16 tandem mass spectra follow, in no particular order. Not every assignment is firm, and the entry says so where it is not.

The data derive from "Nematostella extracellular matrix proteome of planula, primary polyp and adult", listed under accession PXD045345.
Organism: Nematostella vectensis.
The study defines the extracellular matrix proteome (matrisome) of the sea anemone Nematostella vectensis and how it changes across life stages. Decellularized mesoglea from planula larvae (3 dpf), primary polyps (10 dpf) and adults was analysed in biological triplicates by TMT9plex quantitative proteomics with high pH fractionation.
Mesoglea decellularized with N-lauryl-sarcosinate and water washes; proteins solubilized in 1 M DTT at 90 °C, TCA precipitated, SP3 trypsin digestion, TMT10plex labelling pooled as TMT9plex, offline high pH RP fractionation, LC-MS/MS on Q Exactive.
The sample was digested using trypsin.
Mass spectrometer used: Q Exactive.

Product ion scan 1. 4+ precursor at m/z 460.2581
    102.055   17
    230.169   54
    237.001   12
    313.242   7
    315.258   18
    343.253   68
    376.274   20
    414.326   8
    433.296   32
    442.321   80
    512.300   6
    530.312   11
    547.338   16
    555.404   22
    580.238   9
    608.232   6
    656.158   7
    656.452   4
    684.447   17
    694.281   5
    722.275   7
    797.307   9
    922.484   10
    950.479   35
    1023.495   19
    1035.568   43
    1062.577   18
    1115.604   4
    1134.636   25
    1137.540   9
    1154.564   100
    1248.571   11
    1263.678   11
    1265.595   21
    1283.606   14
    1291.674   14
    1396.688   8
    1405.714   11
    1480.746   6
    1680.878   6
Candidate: [+229.1629]-IVLEGGNIVENGK[+229.1629] with a calcium ion in place of two protons (+37.947 Da) (unlocalised)
Chance of being right: 85%
Assignments: 102.055 = imm. E; 230.169 = tag ion; 315.258 = a1; 343.253 = b1; 376.274 = y1; 414.326 = a2; 433.296 = y2; 442.321 = b2; 530.312 = y3-17; 547.338 = y3; 555.404 = b3; 656.452 = a4; 684.447 = b4; 1023.495 = y7-17; 1137.540 = y9-17; 1154.564 = y9; 1263.678 = a10; 1265.595 = y10-18; 1283.606 = y10; 1291.674 = b10; 1396.688 = y11; 1405.714 = b11

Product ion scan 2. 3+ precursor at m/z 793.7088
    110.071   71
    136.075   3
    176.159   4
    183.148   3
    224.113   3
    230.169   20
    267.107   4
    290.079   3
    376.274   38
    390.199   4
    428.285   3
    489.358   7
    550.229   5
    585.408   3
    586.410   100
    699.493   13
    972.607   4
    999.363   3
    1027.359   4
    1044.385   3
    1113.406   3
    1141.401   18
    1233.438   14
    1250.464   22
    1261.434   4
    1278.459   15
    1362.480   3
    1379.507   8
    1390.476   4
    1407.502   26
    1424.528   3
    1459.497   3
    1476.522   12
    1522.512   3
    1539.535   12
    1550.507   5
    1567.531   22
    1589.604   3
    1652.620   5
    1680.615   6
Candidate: [+229.1629]-C[+57.0215]C[+57.0215]YNGC[+57.0215]N[-17.0265]HEC[+57.0215]LIPIK[+229.1629]
Chance of being right: 40%
Not ruled out: [+229.1629]-C[+57.0215]C[+57.0215]YN[-17.0265]GC[+57.0215]NHEC[+57.0215]LIPIK[+229.1629], probability 35%
Assignments for the first candidate: 110.071 = imm. H; 136.075 = imm. Y; 230.169 = tag ion; 267.107 = HE internal; 290.079 = EC[+57.0215] internal; 376.274 = y1; 390.199 = b1; 489.358 = y2; 550.229 = b2; 586.410 = y3; 699.493 = y4; 972.607 = y6; 1027.359 = b6-17; 1044.385 = b6; 1113.406 = a7; 1141.401 = b7; 1250.464 = a8; 1261.434 = b8-17; 1278.459 = b8; 1379.507 = a9; 1390.476 = b9-17; 1407.502 = b9; 1539.535 = a10; 1550.507 = b10-17; 1567.531 = b10; 1652.620 = a11; 1680.615 = b11

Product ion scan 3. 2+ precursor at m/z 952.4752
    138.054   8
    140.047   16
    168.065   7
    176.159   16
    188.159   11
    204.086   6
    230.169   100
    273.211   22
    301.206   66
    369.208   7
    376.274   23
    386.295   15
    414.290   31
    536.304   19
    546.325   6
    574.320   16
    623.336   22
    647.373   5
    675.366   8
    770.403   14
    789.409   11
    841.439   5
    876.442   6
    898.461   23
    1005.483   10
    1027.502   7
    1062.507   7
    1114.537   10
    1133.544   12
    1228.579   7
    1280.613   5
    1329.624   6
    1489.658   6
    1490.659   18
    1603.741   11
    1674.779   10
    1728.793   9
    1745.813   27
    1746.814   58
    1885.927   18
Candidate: [+229.1629]-AIC[+57.0215]TNSEGAFSC[+57.0215]K[+229.1629] with an M+1 precursor
Chance of being right: 99%
Assignments: 230.169 = tag ion; 273.211 = a1; 301.206 = b1; 376.274 = y1; 386.295 = a2; 414.290 = b2; 536.304 = y2; 546.325 = a3; 574.320 = b3; 623.336 = y3; 647.373 = a4; 675.366 = b4; 770.403 = y4; 789.409 = b5; 841.439 = y5; 876.442 = b6; 898.461 = y6; 1005.483 = b7; 1027.502 = y7; 1062.507 = b8; 1114.537 = y8; 1133.544 = b9; 1228.579 = y9; 1280.613 = b10; 1329.624 = y10; 1489.658 = y11; 1490.659 = y11 iso1

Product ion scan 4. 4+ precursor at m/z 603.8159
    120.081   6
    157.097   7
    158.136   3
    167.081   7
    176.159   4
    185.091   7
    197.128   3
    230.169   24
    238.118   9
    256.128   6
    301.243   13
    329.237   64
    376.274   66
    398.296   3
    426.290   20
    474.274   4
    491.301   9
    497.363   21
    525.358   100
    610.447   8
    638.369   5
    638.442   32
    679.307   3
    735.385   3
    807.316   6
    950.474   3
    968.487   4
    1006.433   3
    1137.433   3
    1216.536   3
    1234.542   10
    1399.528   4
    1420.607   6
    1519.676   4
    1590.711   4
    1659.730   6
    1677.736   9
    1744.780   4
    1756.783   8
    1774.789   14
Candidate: [+229.1629]-VPVIPSAVADLDESNFDK[+229.1629] and a calcium ion in place of two protons (+37.947 Da), position not fixed by the fragments
Chance of being right: 90%
Assignments: 120.081 = imm. F; 157.097 = PS-28 internal; 167.081 = PS-18 internal; 185.091 = PS internal; 197.128 = PV internal; 230.169 = tag ion; 238.118 = PSA-18 internal; 256.128 = PSA internal; 301.243 = a1; 329.237 = b1; 376.274 = y1; 398.296 = a2; 426.290 = b2; 474.274 = y2-17; 491.301 = y2; 497.363 = a3; 525.358 = b3; 610.447 = a4; 638.369 = y3; 638.442 = b4; 735.385 = y4-17; 950.474 = y6-18; 968.487 = y6; 1420.607 = y10; 1519.676 = y11; 1590.711 = y12; 1659.730 = y13-18; 1677.736 = y13; 1756.783 = y14-18; 1774.789 = y14

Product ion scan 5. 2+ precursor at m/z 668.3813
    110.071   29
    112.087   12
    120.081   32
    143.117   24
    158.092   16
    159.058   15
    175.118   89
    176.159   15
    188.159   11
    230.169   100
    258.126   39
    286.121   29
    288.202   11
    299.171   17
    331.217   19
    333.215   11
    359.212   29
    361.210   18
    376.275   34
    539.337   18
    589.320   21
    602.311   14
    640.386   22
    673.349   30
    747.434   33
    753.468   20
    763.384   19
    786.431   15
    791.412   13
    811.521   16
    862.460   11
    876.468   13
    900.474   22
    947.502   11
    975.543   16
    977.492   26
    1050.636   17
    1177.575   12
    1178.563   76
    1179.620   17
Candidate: [+229.1629]-MIDSSLATLR
Chance of being right: 99%
Assignments: 112.087 = imm. R-17; 158.092 = y1-17; 175.118 = y1; 230.169 = tag ion; 288.202 = y2; 333.215 = a1; 361.210 = b1; 589.320 = b3; 747.434 = y7; 763.384 = b5; 862.460 = y8; 876.468 = b6; 947.502 = b7; 975.543 = y9

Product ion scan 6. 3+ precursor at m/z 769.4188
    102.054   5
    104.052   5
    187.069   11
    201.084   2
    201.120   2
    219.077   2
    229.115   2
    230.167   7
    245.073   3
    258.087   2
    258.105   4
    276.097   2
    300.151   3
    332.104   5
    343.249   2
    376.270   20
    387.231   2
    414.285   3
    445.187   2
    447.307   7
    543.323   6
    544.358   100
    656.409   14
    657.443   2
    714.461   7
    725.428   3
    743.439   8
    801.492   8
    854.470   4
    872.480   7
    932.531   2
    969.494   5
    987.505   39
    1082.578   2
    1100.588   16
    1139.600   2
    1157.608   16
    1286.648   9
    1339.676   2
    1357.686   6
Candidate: [+229.1629]-LAELSEDLGEAM[+15.9949]SGIPAK[+229.1629] with an M+1 precursor
Chance of being right: 99%
Assignments: 102.054 = imm. E; 104.052 = imm. M; 187.069 = GE internal; 201.084 = AE internal; 201.120 = LS internal; 219.077 = AM[+15.9949] internal; 229.115 = DL internal; 230.167 = tag ion; 245.073 = ED internal; 258.105 = GEA internal; 300.151 = LGE internal; 332.104 = SED internal; 343.249 = b1; 376.270 = y1; 414.285 = b2; 445.187 = LSED internal; 447.307 = y2; 543.323 = b3; 544.358 = y3; 656.409 = b4; 657.443 = y4; 714.461 = y5; 725.428 = b5-18; 743.439 = b5; 801.492 = y6; 854.470 = b6-18; 872.480 = b6; 969.494 = b7-18; 987.505 = b7; 1082.578 = b8-18; 1100.588 = b8; 1139.600 = b9-18; 1157.608 = b9; 1286.648 = b10; 1339.676 = b11-18; 1357.686 = b11

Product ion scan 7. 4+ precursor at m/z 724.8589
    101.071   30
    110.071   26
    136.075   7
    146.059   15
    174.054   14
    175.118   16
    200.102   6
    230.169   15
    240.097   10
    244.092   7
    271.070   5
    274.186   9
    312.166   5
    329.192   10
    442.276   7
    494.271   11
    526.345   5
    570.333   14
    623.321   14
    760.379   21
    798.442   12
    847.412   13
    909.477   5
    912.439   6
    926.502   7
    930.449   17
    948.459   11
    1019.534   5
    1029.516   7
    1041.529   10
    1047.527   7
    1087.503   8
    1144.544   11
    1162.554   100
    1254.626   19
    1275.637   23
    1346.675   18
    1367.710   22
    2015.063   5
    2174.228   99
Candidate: [+229.1629]-YTEHSTVDLAQQWDQLDQLAM[+15.9949]R with an M+3 precursor
Chance of being right: 70%
Not ruled out: [+229.1629]-YTEHSTVDLAQQW[+15.9949]DQLDQLAMR with an M+3 precursor, probability 20%
Assignments for the first candidate: 101.071 = imm. Q; 110.071 = imm. H; 136.075 = imm. Y; 175.118 = y1; 200.102 = AQ internal; 230.169 = tag ion; 244.092 = DQ internal; 329.192 = y3-64; 442.276 = y4-64; 570.333 = y5-64; 623.321 = b3; 760.379 = b4; 798.442 = y7-64; 847.412 = b5; 926.502 = y8-64; 930.449 = b6-18; 948.459 = b6; 1019.534 = a7; 1029.516 = b7-18; 1041.529 = y9-64; 1047.527 = b7; 1144.544 = b8-18; 1162.554 = b8; 1275.637 = b9; 1346.675 = b10

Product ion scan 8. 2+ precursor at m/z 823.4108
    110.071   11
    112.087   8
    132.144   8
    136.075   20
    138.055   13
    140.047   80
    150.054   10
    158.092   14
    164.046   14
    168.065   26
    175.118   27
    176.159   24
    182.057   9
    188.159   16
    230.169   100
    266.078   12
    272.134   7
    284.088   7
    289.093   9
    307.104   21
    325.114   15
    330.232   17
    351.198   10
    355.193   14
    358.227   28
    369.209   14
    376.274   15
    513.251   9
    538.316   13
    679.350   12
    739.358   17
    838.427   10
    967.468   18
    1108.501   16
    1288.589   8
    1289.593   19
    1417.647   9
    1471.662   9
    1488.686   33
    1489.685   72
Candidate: [+229.1629]-QYW[+31.9898]VEVQYGGR
Chance of being right: 90%
Assignments: 112.087 = imm. R-17; 136.075 = imm. Y; 158.092 = y1-17; 175.118 = y1; 230.169 = tag ion; 272.134 = y3-17; 330.232 = a1; 358.227 = b1; 679.350 = y6; 739.358 = b3; 838.427 = b4; 967.468 = b5; 1108.501 = y9-17; 1288.589 = y10

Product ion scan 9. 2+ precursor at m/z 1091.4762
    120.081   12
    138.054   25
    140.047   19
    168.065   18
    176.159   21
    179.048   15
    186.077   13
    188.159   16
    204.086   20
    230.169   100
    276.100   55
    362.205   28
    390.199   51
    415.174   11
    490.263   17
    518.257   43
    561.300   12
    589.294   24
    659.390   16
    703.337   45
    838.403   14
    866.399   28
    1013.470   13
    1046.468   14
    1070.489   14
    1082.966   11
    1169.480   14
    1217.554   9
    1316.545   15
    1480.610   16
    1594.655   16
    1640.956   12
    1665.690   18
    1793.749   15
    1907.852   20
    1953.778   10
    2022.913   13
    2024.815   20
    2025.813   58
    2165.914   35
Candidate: [+229.1629]-C[+57.0215]QANYFGFSQTGC[+57.0215]RPC[+57.0215]
Chance of being right: 99%
Assignments: 120.081 = imm. F; 179.048 = y1; 230.169 = tag ion; 276.100 = y2; 362.205 = a1; 390.199 = b1; 415.174 = y3-17; 490.263 = a2; 518.257 = b2; 561.300 = a3; 589.294 = b3; 703.337 = b4; 838.403 = a5; 866.399 = b5; 1013.470 = b6; 1070.489 = b7; 1082.966 = p-17^2+; 1169.480 = y10; 1217.554 = b8; 1316.545 = y11

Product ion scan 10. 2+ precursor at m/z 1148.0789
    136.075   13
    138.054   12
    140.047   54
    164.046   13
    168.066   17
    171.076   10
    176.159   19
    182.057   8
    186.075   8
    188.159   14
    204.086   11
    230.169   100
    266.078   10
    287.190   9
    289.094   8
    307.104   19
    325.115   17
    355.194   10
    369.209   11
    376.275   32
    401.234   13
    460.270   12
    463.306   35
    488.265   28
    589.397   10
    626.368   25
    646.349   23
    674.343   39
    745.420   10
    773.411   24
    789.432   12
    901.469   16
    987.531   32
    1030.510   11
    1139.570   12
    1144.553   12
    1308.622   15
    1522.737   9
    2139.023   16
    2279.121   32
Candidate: [+229.1629]-GNSWVQENYPTYYSK[+229.1629] with an M+1 precursor
Chance of being right: 99%
Assignments: 136.075 = imm. Y; 230.169 = tag ion; 287.190 = b1; 376.275 = y1; 401.234 = b2; 460.270 = a3; 463.306 = y2; 488.265 = b3; 626.368 = y3; 646.349 = a4; 674.343 = b4; 745.420 = a5; 773.411 = b5; 789.432 = y4; 901.469 = b6; 987.531 = y6; 1030.510 = b7; 1144.553 = b8

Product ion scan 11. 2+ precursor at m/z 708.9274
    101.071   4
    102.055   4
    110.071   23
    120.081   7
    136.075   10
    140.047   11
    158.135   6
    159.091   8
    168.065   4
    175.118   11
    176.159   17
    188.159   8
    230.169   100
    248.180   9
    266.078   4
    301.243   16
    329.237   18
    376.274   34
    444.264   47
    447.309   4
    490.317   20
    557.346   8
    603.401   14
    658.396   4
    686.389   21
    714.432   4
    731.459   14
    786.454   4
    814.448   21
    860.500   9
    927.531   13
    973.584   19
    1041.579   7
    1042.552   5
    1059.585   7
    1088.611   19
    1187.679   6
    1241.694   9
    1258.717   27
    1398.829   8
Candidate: [+229.1629]-VDLQ[+0.9840]QLNK[+229.1629]
Chance of being right: 99%
Assignments: 101.071 = imm. Q; 230.169 = tag ion; 301.243 = a1; 329.237 = b1; 376.274 = y1; 444.264 = b2; 490.317 = y2; 557.346 = b3; 603.401 = y3; 658.396 = a4; 686.389 = b4; 714.432 = y4-17; 731.459 = y4; 786.454 = a5; 814.448 = b5; 860.500 = y5; 927.531 = b6; 973.584 = y6; 1041.579 = b7; 1088.611 = y7

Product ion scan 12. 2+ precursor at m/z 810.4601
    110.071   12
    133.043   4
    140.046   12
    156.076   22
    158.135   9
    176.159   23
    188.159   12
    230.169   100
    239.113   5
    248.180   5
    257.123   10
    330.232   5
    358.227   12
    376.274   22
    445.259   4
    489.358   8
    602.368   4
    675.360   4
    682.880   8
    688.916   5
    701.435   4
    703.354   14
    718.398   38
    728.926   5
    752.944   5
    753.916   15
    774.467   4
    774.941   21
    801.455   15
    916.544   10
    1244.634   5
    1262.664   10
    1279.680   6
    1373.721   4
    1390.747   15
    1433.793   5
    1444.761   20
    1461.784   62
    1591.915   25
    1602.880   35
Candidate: [+229.1629]-QSGSNPGC[+57.0215]ILK[+229.1629] with an M+1 precursor
Chance of being right: 65%
Assignments: 133.043 = imm. C(cam); 230.169 = tag ion; 330.232 = a1; 358.227 = b1; 376.274 = y1; 445.259 = b2; 489.358 = y2; 675.360 = a5; 703.354 = b5; 916.544 = y6

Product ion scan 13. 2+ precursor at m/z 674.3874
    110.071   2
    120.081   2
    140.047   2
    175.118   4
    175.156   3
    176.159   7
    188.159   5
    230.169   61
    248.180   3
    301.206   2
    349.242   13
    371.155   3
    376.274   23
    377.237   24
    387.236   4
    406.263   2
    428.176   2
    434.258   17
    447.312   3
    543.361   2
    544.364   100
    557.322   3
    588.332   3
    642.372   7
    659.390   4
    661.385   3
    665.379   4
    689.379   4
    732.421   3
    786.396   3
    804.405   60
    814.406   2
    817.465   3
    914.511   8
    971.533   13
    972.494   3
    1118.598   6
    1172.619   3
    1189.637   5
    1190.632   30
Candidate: [+229.1629]-FGPGTDPAK[+229.1629]
Chance of being right: 99%
Assignments: 120.081 = imm. F; 230.169 = tag ion; 349.242 = a1; 371.155 = PGTD internal; 376.274 = y1; 377.237 = b1; 406.263 = a2; 434.258 = b2; 447.312 = y2; 544.364 = y3; 588.332 = b4; 659.390 = y4; 661.385 = a5; 665.379 = p-18^2+; 689.379 = b5; 786.396 = b6-18; 804.405 = b6; 817.465 = y6; 914.511 = y7; 971.533 = y8; 972.494 = b8

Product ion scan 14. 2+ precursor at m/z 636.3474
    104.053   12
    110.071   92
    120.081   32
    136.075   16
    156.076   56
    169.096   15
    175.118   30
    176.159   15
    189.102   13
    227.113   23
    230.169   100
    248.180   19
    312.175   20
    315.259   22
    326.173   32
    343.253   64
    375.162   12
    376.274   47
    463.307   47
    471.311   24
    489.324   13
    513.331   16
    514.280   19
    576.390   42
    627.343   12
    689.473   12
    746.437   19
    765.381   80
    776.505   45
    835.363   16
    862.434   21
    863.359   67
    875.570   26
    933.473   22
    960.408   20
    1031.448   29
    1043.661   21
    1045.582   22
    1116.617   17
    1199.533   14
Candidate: [+229.1629]-LQAGFLGEAH
Chance of being right: 99%
Assignments: 110.071 = imm. H; 120.081 = imm. F; 156.076 = y1; 227.113 = y2; 230.169 = tag ion; 315.259 = a1; 343.253 = b1; 471.311 = b2; 627.343 = p-18^2+; 746.437 = b5; 1045.582 = b8; 1116.617 = b9

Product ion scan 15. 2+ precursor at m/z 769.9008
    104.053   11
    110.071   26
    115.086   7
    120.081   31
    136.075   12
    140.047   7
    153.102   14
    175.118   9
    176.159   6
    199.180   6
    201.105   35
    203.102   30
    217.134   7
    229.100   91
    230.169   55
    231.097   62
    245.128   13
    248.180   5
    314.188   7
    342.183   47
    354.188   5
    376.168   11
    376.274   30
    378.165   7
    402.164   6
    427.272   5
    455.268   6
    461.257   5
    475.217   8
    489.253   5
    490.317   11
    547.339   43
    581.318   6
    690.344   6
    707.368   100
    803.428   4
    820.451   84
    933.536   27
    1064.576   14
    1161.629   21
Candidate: TEFPMIIC[+57.0215]GNK[+229.1629]
Chance of being right: 99%
Assignments: 104.053 = imm. M; 120.081 = imm. F; 201.105 = PM-28 internal; 203.102 = a2; 217.134 = FP-28 internal; 229.100 = PM internal; 230.169 = tag ion; 231.097 = b2; 245.128 = FP internal; 342.183 = PMI internal; 376.168 = FPM internal; 376.274 = y1; 378.165 = b3; 455.268 = PMII internal; 475.217 = b4; 489.253 = FPMI internal; 490.317 = y2; 547.339 = y3; 581.318 = y8^2+; 690.344 = y4-17; 707.368 = y4; 803.428 = y5-17; 820.451 = y5; 933.536 = y6; 1064.576 = y7; 1161.629 = y8

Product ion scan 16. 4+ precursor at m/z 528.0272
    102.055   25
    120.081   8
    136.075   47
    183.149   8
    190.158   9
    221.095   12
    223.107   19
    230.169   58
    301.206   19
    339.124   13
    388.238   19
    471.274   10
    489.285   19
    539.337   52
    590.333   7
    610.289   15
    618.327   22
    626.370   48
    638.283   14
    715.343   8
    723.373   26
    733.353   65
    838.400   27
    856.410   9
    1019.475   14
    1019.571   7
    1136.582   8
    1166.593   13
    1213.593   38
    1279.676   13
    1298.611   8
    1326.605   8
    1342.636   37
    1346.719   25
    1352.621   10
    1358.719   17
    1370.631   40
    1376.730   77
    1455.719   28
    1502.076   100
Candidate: [+229.1629]-ASTEDPLFLEISYK[+229.1629], carrying a calcium ion in place of two protons (+37.947 Da) at an undetermined site
Chance of being right: 90%
Assignments: 102.055 = imm. E; 120.081 = imm. F; 136.075 = imm. Y; 230.169 = tag ion; 301.206 = b1; 388.238 = b2; 471.274 = b3-18; 489.285 = b3; 539.337 = y2; 590.333 = a4; 618.327 = b4; 626.370 = y3; 638.283 = PLFLE[+37.9469] internal; 715.343 = b5-18; 733.353 = b5; 1166.593 = y7; 1279.676 = y8; 1342.636 = a10; 1352.621 = b10-18; 1358.719 = y9-18; 1370.631 = b10; 1376.730 = y9